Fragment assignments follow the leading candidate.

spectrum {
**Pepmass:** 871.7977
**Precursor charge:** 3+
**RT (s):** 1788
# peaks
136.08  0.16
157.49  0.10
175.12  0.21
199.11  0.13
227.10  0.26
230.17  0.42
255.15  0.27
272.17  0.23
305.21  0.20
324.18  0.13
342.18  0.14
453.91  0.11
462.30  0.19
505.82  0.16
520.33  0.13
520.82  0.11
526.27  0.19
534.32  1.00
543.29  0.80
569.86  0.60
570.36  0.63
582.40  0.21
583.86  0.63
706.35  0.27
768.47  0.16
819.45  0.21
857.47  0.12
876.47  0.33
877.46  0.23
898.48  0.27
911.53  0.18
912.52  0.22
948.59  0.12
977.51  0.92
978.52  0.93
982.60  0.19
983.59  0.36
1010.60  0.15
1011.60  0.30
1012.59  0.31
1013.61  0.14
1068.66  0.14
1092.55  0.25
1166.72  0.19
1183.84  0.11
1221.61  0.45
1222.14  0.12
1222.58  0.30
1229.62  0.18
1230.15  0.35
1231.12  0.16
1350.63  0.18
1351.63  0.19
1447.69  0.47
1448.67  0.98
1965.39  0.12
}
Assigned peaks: 175.12 y1+, 272.17 y2+, 543.29 y5+, 706.35 y6+, 819.45 y7+, 876.47 y8+, 977.51 y9+, 1092.55 y10+, 1350.63 y12+, 1447.69 y13+, 462.30 b3++, 1010.60 b4+, 505.82 b4++, 534.32 b5++, 1166.72 b6+, 583.86 b6++, 255.15 y2-NH3+, 342.18 y3-NH3+, 526.27 y5-NH3+, 199.11 internal-PE-CO, 227.10 internal-PE, 136.08 Imm-Y, 305.21 cleaved tag, 978.52 y9+ 13C, 1351.63 y12+ 13C
Ranked matches:
1. [+304.2071]-K[+304.2071]GESGVPEEDTGLYPSSPR, probability 0.99
Modified residues: a TMTpro tag on the N-terminus and a TMTpro tag on K1 | Formula: C101[13C]14H183N25[15N]4O39 | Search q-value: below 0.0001 | Protein match: LysM and putative peptidoglycan-binding domain-containing protein 1 (Lysmd1, Q9D0E3) | Taxon: Mus musculus | Residues whose order the peaks leave open: K1-E3, P15-S17

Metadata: Material from Mus musculus was analysed. Recorded for this sample: material: medial prefrontal cortex. The protein sample was treated with trypsin for digestion. MS/MS acquired on Orbitrap Fusion Lumos.